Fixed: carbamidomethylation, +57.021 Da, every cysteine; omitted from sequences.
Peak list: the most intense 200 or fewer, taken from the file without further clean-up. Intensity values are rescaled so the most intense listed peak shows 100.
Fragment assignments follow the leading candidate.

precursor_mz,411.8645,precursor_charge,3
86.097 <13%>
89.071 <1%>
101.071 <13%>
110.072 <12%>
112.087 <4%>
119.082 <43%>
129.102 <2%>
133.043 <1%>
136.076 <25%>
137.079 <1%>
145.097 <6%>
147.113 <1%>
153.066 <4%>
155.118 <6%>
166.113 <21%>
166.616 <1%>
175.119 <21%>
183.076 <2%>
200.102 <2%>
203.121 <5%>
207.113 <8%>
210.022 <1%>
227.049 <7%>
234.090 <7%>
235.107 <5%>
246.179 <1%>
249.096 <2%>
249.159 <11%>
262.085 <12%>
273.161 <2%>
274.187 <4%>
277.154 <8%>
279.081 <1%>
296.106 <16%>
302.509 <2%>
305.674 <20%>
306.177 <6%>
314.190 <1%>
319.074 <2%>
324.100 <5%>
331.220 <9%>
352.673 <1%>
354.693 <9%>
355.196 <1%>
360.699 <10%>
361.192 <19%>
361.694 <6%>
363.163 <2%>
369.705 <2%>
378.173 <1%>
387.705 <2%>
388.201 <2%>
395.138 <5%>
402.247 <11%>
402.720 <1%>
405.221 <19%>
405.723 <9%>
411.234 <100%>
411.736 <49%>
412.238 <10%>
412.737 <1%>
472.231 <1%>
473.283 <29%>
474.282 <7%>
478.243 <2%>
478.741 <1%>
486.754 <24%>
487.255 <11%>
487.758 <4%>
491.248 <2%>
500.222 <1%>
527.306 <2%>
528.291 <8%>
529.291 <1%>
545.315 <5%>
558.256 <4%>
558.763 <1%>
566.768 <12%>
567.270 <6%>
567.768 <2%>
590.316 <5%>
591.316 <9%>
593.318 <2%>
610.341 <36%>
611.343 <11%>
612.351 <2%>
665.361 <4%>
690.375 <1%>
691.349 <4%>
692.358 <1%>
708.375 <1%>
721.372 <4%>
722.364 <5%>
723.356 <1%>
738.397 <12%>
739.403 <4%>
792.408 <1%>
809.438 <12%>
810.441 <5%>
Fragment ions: 175.119: y1+ | 274.187: y2+ | 402.247: y3+ | 473.283: y4+ | 610.341: y5+ | 305.674: y5++ | 738.397: y6+ | 369.705: y6++ | 809.438: y7+ | 405.221: y7++ | 486.754: y8++ | 566.768: y9++ | 262.085: b2+ | 593.318: y5-NH3+ | 721.372: y6-NH3+ | 361.192: y6-NH3++ | 792.408: y7-NH3+ | 478.243: y8-NH3++ | 558.256: y9-NH3++ | 234.090: a2+ | 200.102: internal AQ | 207.113: internal YA-CO | 235.107: internal YA | 296.106: internal CY-CO | 324.100: internal CY | 363.163: internal YAQ | 395.138: internal CYA | 500.222: internal YAQH | 101.071: immonium Q | 110.072: immonium H | 112.087: immonium R-NH3 | 133.043: immonium C(cam) | 136.076: immonium Y | 137.079: immonium Y 13C | 306.177: y5++ 13C | 361.694: y6-NH3++ 13C | 405.723: y7++ 13C | 474.282: y4+ 13C | 478.741: y8-NH3++ 13C | 487.255: y8++ 13C | 487.758: y8++ 13C2 | 567.270: y9++ 13C | 567.768: y9++ 13C2 | 611.343: y5+ 13C | 612.351: y5+ 13C2 | 739.403: y6+ 13C | 810.441: y7+ 13C
Proposed peptide: TCYAQHAQVR
Chance of being right: 99%
Elemental formula: C51H80N18O16S | Monoisotopic mass: 1232.5720 Da | Error: -0.3 ppm | Matched intensity: 52% | Bond coverage: 9 of 9 | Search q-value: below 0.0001 | Precursor neutral mass: 1232.572 Da | Residues whose order the peaks leave open: none

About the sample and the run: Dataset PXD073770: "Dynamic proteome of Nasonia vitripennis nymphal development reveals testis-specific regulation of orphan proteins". The sample is from Nasonia vitripennis. Digestion was done with trypsin. The experiment used Q Exactive HF as its mass spectrometer.